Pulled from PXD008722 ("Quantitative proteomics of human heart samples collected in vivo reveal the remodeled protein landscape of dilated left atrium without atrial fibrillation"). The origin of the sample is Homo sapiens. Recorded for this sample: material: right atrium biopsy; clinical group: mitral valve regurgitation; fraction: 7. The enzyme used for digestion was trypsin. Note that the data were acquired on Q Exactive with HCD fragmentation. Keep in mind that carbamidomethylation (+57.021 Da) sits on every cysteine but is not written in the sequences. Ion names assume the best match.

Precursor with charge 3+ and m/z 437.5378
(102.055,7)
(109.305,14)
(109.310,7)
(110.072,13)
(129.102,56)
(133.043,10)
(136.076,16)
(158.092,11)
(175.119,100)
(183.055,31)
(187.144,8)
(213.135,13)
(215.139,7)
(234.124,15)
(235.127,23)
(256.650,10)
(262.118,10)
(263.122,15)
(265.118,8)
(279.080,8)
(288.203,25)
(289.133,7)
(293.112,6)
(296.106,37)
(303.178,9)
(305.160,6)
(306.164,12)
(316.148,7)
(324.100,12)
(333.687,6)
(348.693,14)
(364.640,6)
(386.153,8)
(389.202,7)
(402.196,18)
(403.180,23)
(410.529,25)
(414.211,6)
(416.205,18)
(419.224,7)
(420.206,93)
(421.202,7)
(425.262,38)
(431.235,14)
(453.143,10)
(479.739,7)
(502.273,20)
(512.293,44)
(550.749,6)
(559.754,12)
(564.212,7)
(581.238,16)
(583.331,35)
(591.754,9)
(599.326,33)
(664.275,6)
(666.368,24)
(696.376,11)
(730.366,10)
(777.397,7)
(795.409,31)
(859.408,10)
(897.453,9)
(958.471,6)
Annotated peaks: {"175.119": "y1 +R", "288.203": "y2 +L", "425.262": "y3 +H", "213.135": "y3^2", "512.293": "y4 +S", "256.650": "y4^2", "583.331": "y5 +A", "730.366": "y6 +M[+15.9949]", "859.408": "y7 +E", "591.754": "y9^2 +CY", "289.133": "b2 +KC", "581.238": "b4 +YE", "364.640": "b5^2 +M[+15.9949]", "158.092": "y1-17", "666.368": "y6-64", "795.409": "y7-64", "421.202": "y7-18^2", "958.471": "y8-64", "559.754": "y9-64^2", "564.212": "b4-17", "664.275": "b5-64", "416.205": "precursor-64^3", "453.143": "CYE internal", "102.055": "imm(E)", "110.072": "imm(H)", "133.043": "imm(C(cam))", "136.076": "imm(Y)"}
Proposed peptide: KCYEM[+15.9949]ASHLR - almost certain
PTMs: oxidation on M5; Elemental formula: C54H87N17O17S2; Calculated mass: 1309.5907 Da; Precursor mass error: +0.6 ppm; Backbone bonds with an ion: 9 of 9